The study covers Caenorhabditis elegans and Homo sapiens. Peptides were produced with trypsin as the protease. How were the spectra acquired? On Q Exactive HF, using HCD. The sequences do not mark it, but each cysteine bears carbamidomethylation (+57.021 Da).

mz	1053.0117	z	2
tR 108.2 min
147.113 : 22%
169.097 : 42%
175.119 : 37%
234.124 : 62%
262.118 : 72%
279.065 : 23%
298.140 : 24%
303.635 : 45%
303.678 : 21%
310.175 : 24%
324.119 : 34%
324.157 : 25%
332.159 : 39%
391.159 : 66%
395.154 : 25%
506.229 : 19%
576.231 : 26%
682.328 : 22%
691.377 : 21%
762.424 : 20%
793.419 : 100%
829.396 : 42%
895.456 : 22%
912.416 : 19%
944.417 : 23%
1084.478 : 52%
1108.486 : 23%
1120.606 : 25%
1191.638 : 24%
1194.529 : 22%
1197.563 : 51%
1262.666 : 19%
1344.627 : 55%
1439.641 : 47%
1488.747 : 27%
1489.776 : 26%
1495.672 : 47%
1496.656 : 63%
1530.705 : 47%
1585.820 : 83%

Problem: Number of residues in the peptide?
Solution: Residues: 20.

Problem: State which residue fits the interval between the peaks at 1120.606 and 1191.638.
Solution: Observed 71.032, residue mass 71.037, matched to alanine (A).

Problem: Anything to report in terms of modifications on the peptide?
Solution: No, none.

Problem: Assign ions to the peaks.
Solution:
793.419: y16^2
1585.820: y16
262.118: b2
391.159: b3
234.124: a2
324.157: internal EPP
1120.606: y11
298.140: internal PEA
1191.638: y12
147.113: y1
691.377: y6
762.424: y7
1262.666: y13

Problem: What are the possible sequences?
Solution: NFEEPPEAASSALALMNSVK
ID confidence: 99%

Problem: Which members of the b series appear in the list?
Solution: b2 and b3.